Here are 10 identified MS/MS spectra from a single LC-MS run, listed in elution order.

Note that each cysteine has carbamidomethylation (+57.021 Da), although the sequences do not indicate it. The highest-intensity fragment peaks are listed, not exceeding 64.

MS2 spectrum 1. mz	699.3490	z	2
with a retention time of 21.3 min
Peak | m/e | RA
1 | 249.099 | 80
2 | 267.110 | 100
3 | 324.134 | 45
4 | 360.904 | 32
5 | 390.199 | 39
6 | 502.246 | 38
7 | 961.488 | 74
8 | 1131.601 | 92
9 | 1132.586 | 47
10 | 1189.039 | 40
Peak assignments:
390.20,y3 +NEK
961.49,y8
1131.60,y10 +GI
267.11,b2 +EH
324.13,b3 +G
249.10,b2-H2O
Best candidate: EHGITVEELNEK (prob. 0.90)
Formula: C59H96N16O23
Calculated monoisotopic mass: 1396.6834 Da
Stretches of unproven order: E1-H2, T5-L9, N10-K12

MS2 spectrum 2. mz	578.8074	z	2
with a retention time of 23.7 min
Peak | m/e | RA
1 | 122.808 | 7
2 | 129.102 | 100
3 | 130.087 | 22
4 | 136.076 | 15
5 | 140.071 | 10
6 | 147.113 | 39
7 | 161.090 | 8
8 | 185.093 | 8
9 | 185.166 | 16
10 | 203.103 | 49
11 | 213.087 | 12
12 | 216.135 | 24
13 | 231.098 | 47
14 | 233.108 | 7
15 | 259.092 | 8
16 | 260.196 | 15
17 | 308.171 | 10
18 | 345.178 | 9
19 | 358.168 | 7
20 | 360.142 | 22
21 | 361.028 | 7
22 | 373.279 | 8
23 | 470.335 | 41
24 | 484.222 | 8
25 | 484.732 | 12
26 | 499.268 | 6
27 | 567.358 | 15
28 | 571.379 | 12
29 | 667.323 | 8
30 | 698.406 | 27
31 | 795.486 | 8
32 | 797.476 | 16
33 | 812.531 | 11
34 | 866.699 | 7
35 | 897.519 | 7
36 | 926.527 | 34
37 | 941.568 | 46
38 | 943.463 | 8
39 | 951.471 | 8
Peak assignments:
147.11,y1 +K
260.20,y2 +L
373.28,y3 +I
567.36,y5 +GH
698.41,y6 +M
797.48,y7 +V
926.53,y8 +E
231.10,b2 +TE
360.14,b3 +E
129.10,y1-H2O
130.09,y1-NH3
213.09,b2-H2O
203.10,a2
259.09,internal-EE
308.17,internal-GHI
Best candidate: TEEVMGHILK (prob. 0.99)
Formula: C50H85N13O16S
Calculated monoisotopic mass: 1155.5958 Da
Stretches of unproven order: T1-E2, G6-H7

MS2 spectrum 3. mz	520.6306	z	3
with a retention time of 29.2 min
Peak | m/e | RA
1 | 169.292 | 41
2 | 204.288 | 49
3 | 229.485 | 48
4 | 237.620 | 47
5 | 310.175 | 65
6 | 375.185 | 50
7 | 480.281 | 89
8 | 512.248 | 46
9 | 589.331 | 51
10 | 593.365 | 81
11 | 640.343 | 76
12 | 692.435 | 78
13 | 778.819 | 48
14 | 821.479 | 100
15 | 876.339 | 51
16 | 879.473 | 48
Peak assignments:
310.18,y2 +YK
480.28,y4 +GI
593.37,y5 +L
692.44,y6 +V
821.48,y7 +E
Best candidate: VKPGEEVEVLGIYK (prob. 0.90)
Formula: C72H118N16O22
Calculated monoisotopic mass: 1558.8607 Da
Stretches of unproven order: V1-V7, G11-I12, Y13-K14

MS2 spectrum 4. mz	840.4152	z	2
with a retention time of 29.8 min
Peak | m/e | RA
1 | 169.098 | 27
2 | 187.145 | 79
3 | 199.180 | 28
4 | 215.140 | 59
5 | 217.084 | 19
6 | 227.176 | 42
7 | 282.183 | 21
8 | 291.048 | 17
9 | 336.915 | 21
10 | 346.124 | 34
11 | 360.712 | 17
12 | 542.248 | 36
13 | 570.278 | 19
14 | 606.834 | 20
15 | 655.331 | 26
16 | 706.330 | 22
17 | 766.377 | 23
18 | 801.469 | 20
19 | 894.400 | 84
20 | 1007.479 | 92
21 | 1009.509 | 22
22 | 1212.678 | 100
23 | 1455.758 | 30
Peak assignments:
706.33,y6
894.40,y8 +ST
1007.48,y9 +L
215.14,b2 +TL
542.25,b5-H2O
655.33,b6-H2O
187.15,a2
199.18,internal-IL-CO
217.08,internal-TD
227.18,internal-IL
346.12,internal-TDE
Best candidate: TLTDEILSTNNAMEK (prob. 0.90)
Formula: C69H118N18O28S
Calculated monoisotopic mass: 1678.8084 Da
Stretches of unproven order: T1-L2, T3-I6, S8-T9, N10-K15

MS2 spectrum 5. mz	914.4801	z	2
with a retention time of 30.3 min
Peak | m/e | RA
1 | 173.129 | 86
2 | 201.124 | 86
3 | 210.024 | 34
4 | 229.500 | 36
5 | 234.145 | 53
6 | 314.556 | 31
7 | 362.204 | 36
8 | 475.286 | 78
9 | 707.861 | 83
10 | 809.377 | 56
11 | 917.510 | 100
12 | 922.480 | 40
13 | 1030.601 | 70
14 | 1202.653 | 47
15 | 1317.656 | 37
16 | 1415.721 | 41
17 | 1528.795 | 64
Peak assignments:
234.15,y2 +SK
362.20,y3 +Q
475.29,y4 +L
917.51,y9
1030.60,y10 +L
1202.65,y12 +GD
1317.66,y13 +D
707.86,y14²⁺ +P
201.12,b2 +SL
173.13,a2
Best candidate: SLVGGPDGDLGSNAILQSK (prob. 0.99)
Formula: C77H130N22O29
Calculated monoisotopic mass: 1826.9374 Da
Stretches of unproven order: S1-L2, V3-G5, G8-D9, G11-I15, S18-K19

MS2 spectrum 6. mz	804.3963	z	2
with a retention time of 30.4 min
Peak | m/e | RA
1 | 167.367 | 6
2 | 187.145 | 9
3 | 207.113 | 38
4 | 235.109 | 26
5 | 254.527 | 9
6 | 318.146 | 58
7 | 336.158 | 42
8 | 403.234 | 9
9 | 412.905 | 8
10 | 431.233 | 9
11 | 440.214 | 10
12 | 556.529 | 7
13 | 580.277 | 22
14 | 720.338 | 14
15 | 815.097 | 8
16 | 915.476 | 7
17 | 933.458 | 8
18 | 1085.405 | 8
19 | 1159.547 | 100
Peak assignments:
720.34,y6
933.46,y8 +NV
1159.55,y10 +PE
580.28,y10²⁺
235.11,b2 +SF
336.16,b3 +T
318.15,b3-H2O
431.23,b4-H2O
207.11,a2
440.21,internal-PENV
Best candidate: SFTLPENVSEDEIK (prob. 0.90)
Formula: C70H110N16O27
Calculated monoisotopic mass: 1606.7726 Da
Stretches of unproven order: S1-F2, P5-E6, N7-V8, S9-K14

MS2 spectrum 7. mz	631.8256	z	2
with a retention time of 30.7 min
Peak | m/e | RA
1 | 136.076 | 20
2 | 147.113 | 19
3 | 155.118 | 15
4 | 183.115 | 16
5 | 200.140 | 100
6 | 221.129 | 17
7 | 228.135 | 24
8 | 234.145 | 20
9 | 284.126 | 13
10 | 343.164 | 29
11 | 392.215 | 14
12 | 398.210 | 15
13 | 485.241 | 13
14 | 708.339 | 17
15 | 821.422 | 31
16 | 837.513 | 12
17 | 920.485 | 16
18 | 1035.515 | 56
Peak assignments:
147.11,y1 +K
234.15,y2 +S
392.22,y4 +TG
708.34,y7 +NAM
821.42,y8 +L
920.49,y9 +V
1035.52,y10 +D
228.14,b2 +NI
343.16,b3 +D
200.14,a2
Best candidate: NIDVLNAMTGSK (prob. 0.99)
Formula: C52H91N15O19S
Calculated monoisotopic mass: 1261.6336 Da
Stretches of unproven order: N1-I2, N6-M8, T9-G10

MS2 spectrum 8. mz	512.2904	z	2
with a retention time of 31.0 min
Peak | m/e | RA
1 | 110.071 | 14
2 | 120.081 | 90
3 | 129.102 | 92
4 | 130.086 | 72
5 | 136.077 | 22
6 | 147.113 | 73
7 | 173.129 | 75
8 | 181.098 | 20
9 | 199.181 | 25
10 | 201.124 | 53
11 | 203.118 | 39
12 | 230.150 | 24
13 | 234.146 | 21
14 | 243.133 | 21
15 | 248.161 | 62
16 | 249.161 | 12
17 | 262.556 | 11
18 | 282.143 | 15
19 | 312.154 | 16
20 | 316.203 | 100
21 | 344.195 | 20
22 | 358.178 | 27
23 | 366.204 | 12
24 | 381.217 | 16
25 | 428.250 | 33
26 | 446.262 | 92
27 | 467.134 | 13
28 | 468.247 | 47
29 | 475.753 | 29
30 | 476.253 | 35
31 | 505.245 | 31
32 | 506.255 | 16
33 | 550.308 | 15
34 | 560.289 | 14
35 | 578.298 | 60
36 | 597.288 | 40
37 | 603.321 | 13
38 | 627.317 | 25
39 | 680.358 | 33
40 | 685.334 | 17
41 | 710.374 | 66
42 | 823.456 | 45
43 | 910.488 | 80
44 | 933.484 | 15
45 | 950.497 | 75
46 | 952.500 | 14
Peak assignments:
147.11,y1 +K
234.15,y2 +S
381.22,y3 +F
468.25,y4 +S
597.29,y5 +E
710.37,y6 +I
823.46,y7 +I
910.49,y8 +S
201.12,b2 +IS
129.10,y1-H2O
130.09,y1-NH3
173.13,a2
120.08,imm(F)
Best candidate: ISIIESFSK (prob. 0.99)
Formula: C47H78N10O15
Calculated monoisotopic mass: 1022.5648 Da
Stretches of unproven order: none

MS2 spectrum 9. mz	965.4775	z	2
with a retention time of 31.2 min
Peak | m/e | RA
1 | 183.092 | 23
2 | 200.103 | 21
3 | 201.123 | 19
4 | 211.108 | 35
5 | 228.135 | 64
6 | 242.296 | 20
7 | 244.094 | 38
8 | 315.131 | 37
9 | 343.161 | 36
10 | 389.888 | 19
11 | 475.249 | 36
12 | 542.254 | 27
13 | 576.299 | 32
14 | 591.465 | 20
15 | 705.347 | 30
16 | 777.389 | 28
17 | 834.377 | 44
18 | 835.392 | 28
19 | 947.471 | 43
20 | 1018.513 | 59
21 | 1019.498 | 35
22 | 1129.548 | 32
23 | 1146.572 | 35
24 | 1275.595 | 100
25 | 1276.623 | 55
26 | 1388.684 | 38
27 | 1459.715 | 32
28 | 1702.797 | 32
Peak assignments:
475.25,y4
576.30,y5 +T
705.35,y6 +E
834.38,y7 +E
947.47,y8 +I
1018.51,y9 +A
1146.57,y10 +Q
1275.60,y11 +E
1388.68,y12 +I
1459.72,y13 +A
1702.80,y15 +DQ
228.14,b2 +VQ
343.16,b3 +D
542.25,b5 +QA
1129.55,y10-NH3
211.11,b2-NH3
200.10,internal-QA
244.09,internal-QD
315.13,internal-DQA
Best candidate: VQDQAIEQAIEETAEQK (prob. 0.99)
Formula: C80H132N22O33
Calculated monoisotopic mass: 1928.9327 Da
Stretches of unproven order: V1-Q2, A14-K17

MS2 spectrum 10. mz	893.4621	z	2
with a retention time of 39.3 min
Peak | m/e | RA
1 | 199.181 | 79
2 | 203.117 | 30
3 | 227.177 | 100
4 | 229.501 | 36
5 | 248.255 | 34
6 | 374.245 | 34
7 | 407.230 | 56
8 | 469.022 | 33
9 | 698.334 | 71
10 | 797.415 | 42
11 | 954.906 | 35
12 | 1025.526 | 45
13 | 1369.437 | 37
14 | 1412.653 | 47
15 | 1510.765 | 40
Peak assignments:
698.33,y6
797.42,y7 +V
1412.65,y12
227.18,b2 +LL
374.25,b3 +F
1510.77,b13
199.18,a2
Best candidate: LLFMEQNLVSSTFEK (prob. 0.90)
Formula: C81H128N18O25S
Calculated monoisotopic mass: 1784.9019 Da
Stretches of unproven order: M4-L8, S10-F13, E14-K15

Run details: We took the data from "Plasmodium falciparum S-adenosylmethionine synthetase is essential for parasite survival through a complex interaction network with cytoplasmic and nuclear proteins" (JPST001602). The study characterises S-adenosylmethionine synthetase (PfSAMS) of Plasmodium falciparum with a conditional knockdown and proximity-dependent biotin identification (BioID). Parasite lines expressing PfSAMS fused to GFP-BirA were biotin-labelled, and biotinylated proteins from schizonts or gametocytes were enriched on streptavidin and compared with controls to define the PfSAMS interaction network. Conditions of this sample: organism: Plasmodium falciparum; strain: NF54; extract: streptavidin pull-down of biotinylated proteins; method: nanoLC-MS/MS Orbitrap Exploris 480 DDA positive mode. Enzyme used for proteolysis: trypsin. Precursor fragmentation: HCD.